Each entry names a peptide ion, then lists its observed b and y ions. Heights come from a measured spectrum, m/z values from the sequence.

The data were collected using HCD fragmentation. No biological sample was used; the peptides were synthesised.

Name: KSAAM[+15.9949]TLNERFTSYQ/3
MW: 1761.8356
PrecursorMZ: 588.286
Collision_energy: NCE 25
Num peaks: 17
147.076 77 y1
253.126 1 b5(2+)
303.649 2 b6(2+)
310.140 15 y2
360.191 2 b7(2+)
397.172 3 y3
505.244 2 b5
559.785 4 b10(2+)
606.292 6 b6
633.319 4 b11(2+)
645.288 1 y5
683.843 18 b12(2+)
727.359 51 b13(2+)
801.389 3 y6
808.891 100 b14(2+)
930.432 1 y7
1044.474 4 y8

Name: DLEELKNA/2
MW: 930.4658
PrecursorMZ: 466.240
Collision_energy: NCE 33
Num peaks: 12
204.098 21 y2
229.118 100 b2
332.193 71 y3
358.161 24 b3
408.727 3 y7(2+)
445.277 42 y4
487.203 16 b4
574.320 26 y5
600.288 4 b5
703.362 46 y6
728.383 4 b6
842.425 4 b7

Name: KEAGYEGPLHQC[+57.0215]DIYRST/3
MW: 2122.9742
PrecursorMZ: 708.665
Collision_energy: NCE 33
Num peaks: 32
120.066 20 y1
207.098 10 y2
258.145 30 b2
329.182 23 b3
363.199 27 y3
386.203 7 b4
526.262 57 y4
541.767 20 b10(2+)
549.267 13 b5
590.264 97 y9(2+)
605.796 13 b11(2+)
639.346 87 y5
646.806 3 y10(2+)
678.309 13 b6
685.812 3 b12(2+)
695.333 37 y11(2+)
723.843 97 y12(2+)
735.331 30 b7
743.325 13 b13(2+)
754.373 43 y6
788.365 33 y13(2+)
869.896 23 y14(2+)
881.399 7 b15(2+)
898.407 43 y15(2+)
914.404 90 y7
933.926 93 y16(2+)
945.468 40 b9
998.447 47 y17(2+)
1042.462 100 y8
1082.526 13 b10
1179.521 47 y9
1292.605 7 y10

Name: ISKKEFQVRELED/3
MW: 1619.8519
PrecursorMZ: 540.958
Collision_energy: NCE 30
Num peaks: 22
134.045 56 y1
201.123 9 b2
263.087 4 y2
367.216 2 b6(2+)
431.245 1 b7(2+)
457.313 2 b4
558.830 3 b9(2+)
586.356 3 b5
623.351 31 b10(2+)
646.828 16 y10(2+)
661.315 11 y5
679.893 51 b11(2+)
710.875 29 y11(2+)
733.424 1 b6
744.414 71 b12(2+)
754.391 100 y12(2+)
760.384 16 y6
861.483 1 b7
888.442 4 y7
1035.510 4 y8
1164.553 6 y9
1292.648 3 y10

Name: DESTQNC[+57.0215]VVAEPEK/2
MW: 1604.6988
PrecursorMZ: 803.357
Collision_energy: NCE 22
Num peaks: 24
147.113 5 y1
245.077 18 b2
332.109 10 b3
373.208 100 y3
433.157 4 b4
502.251 28 y4
561.215 8 b5
573.288 50 y5
587.282 10 y10(2+)
637.806 18 y11(2+)
672.356 28 y6
675.258 6 b6
681.322 29 y12(2+)
771.425 12 y7
931.455 18 y8
934.357 7 b8
1033.426 15 b9
1045.498 39 y9
1104.463 11 b10
1173.557 20 y10
1233.505 34 b11
1274.604 9 y11
1361.637 7 y12
1490.679 3 y13

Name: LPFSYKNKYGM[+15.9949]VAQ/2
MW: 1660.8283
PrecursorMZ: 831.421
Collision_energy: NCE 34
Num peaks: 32
147.076 71 y1
211.144 100 b2
218.114 58 y2
317.182 10 y3
358.213 28 b3
445.245 28 b4
464.217 2 y4
489.774 2 b8(2+)
521.239 3 y5
527.771 2 y9(2+)
599.816 3 b10(2+)
608.308 9 b5
609.303 4 y10(2+)
652.819 19 y11(2+)
673.334 10 b11(2+)
684.302 7 y6
722.868 4 b12(2+)
736.403 13 b6
758.387 7 b13(2+)
774.879 20 y13(2+)
812.397 12 y7
850.446 6 b7
926.440 21 y8
978.541 10 b8
1054.535 22 y9
1141.604 11 b9
1198.625 4 b10
1217.598 11 y10
1304.630 14 y11
1345.661 4 b11
1451.699 13 y12
1548.752 2 y13

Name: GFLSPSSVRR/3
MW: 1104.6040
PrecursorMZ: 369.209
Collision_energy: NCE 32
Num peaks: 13
175.119 31 y1
205.097 14 b2
259.164 2 y4(2+)
302.680 5 y5(2+)
318.181 1 b3
331.220 2 y2
351.206 100 y6(2+)
394.722 93 y7(2+)
451.264 46 y8(2+)
517.320 5 y4
604.353 9 y5
701.405 9 y6
788.437 2 y7

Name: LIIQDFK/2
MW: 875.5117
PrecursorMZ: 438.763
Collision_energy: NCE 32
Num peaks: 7
147.113 10 y1
227.175 21 b2
294.181 50 y2
409.208 31 y3
537.267 21 y4
650.351 100 y5
763.435 23 y6

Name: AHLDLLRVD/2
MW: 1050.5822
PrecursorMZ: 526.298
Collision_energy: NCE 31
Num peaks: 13
209.103 100 b2
322.187 24 b3
389.214 4 y3
410.245 8 b7(2+)
437.214 7 b4
459.780 5 b8(2+)
490.780 50 y8(2+)
502.298 8 y4
550.298 4 b5
615.382 21 y5
663.382 1 b6
730.409 49 y6
843.493 93 y7

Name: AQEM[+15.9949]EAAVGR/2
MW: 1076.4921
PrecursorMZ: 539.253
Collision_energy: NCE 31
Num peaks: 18
175.119 6 y1
200.103 73 b2
232.140 50 y2
329.146 19 b3
331.209 27 y3
375.184 6 y7(2+)
402.246 44 y4
439.705 6 y8(2+)
473.283 49 y5
476.181 5 b4
503.735 5 y9(2+)
602.326 56 y6
605.224 3 b5
676.261 2 b6
747.298 2 b7
749.361 44 y7
846.366 1 b8
878.404 100 y8

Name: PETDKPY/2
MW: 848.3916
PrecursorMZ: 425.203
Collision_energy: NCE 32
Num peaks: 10
182.081 65 y1
227.103 42 b2
279.134 100 y2
328.150 6 b3
334.666 10 b6(2+)
407.229 13 y3
443.177 13 b4
571.272 16 b5
623.304 25 y5
752.346 23 y6

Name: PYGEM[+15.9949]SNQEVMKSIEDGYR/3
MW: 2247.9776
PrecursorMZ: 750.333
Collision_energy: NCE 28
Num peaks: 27
175.119 9 y1
261.123 39 b2
318.145 6 b3
395.204 40 y3
447.187 5 b4
484.246 18 y8(2+)
510.231 14 y4
549.766 5 y9(2+)
599.300 6 y10(2+)
639.273 21 y5
663.822 5 y11(2+)
749.321 5 b13(2+)
752.357 19 y6
795.298 5 b7
828.388 17 y14(2+)
839.389 67 y7
870.384 6 b15(2+)
901.906 19 y15(2+)
923.356 11 b8
927.898 11 b16(2+)
966.427 13 y16(2+)
967.484 35 y8
994.938 100 y17(2+)
1052.399 20 b9
1076.470 34 y18(2+)
1098.525 22 y9
1197.593 13 y10

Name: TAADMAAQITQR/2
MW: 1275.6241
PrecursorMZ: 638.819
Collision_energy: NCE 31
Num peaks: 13
173.092 73 b2
175.119 43 y1
244.129 16 b3
303.178 10 y2
359.156 33 b4
404.225 33 y3
490.197 5 b5
517.309 29 y4
716.405 90 y6
787.442 100 y7
918.483 48 y8
1033.510 43 y9
1104.547 45 y10

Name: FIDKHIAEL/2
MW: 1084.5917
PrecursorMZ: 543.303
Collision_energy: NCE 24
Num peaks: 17
132.102 5 y1
261.160 14 b2
332.182 9 y3
376.187 6 b3
377.716 4 b6(2+)
413.235 18 b7(2+)
445.266 2 y4
469.769 10 y8(2+)
477.756 100 b8(2+)
504.282 2 b4
582.325 5 y5
641.341 6 b5
710.420 7 y6
754.425 20 b6
825.462 77 b7
938.531 5 y8
954.504 5 b8